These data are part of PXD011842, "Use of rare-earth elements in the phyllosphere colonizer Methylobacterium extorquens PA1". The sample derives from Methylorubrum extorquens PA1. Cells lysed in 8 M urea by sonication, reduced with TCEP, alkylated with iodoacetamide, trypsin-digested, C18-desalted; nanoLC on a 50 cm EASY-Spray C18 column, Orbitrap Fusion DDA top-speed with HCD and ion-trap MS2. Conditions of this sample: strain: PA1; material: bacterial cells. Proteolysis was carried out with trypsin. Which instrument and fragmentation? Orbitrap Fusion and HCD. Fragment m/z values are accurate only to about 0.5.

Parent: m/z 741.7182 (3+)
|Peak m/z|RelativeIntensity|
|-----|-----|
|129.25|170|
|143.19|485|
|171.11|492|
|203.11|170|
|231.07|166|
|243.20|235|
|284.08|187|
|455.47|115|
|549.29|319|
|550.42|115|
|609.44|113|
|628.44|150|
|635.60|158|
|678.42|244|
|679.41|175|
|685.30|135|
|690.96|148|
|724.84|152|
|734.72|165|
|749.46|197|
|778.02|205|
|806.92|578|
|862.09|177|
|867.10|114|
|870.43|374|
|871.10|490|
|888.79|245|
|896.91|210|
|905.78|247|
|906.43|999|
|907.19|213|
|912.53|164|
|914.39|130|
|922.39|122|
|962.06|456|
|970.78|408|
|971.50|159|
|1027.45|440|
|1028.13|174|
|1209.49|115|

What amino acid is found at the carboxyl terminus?
R, arginine.

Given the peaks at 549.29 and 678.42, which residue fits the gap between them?
The distance between the peaks is 129.13, which fits the residue mass of glutamate (E), 129.04.

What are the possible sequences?
AVLEAQGSVLTNKYAEGYPGR
Match confidence: very strong, 99%

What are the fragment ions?
y5 549.29; y6 678.42; y7 749.46; y8 912.53; y11++ 628.44; y13++ 734.72; y14++ 778.02; y16++ 870.43; y17++ 906.43; y18++ 970.78; y19++ 1027.45; b2 171.11; b3 284.08; a2 143.19; y19+++ or y12++ 685.30; y5 13C 550.42